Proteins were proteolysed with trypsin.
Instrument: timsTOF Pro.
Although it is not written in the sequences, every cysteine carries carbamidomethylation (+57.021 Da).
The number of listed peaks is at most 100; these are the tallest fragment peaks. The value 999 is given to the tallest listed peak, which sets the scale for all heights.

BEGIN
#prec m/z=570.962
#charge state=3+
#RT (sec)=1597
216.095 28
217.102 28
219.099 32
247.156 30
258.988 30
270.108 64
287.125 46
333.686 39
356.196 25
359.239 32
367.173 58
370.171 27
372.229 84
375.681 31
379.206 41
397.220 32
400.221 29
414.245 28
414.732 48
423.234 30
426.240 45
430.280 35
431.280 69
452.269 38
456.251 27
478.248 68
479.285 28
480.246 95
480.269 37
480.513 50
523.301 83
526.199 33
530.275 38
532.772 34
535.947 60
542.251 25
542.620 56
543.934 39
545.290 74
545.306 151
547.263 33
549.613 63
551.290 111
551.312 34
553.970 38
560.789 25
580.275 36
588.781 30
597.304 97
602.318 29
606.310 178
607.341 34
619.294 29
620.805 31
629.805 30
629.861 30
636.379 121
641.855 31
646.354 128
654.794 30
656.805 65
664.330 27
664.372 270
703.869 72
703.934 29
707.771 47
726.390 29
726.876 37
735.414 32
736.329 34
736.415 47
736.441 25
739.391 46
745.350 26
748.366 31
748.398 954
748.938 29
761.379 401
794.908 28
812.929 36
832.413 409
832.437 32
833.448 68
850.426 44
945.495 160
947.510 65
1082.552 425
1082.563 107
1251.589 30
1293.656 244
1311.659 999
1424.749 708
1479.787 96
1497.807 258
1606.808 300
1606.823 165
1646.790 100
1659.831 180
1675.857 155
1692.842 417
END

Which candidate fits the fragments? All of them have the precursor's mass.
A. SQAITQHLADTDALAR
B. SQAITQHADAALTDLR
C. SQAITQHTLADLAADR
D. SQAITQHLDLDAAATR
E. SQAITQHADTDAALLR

Option A, SQAITQHLADTDALAR. Matched b and y fragment ions: 13 for A, 7 for B, 8 for C, 9 for D and 7 for E.

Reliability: 99%
Fragment matches: 216.095 is b2, 270.108 is b3-NH3, 359.239 is y3, 367.173 is internal TQH, 400.221 is b4, 430.280 is y4, 532.772 is y10-H2O^2, 545.306 is y5, 597.304 is y11-NH3^2, 646.354 is y6, 703.869 is y13-H2O^2, 739.391 is y14-H2O^2, 748.366 is b7-H2O, 748.398 is y14^2, 761.379 is y7, 832.413 is y8, 945.495 is y9, 1082.563 is y10, 1293.656 is y12-H2O, 1311.659 is y12, 1424.749 is y13, 1606.823 is y15-NH3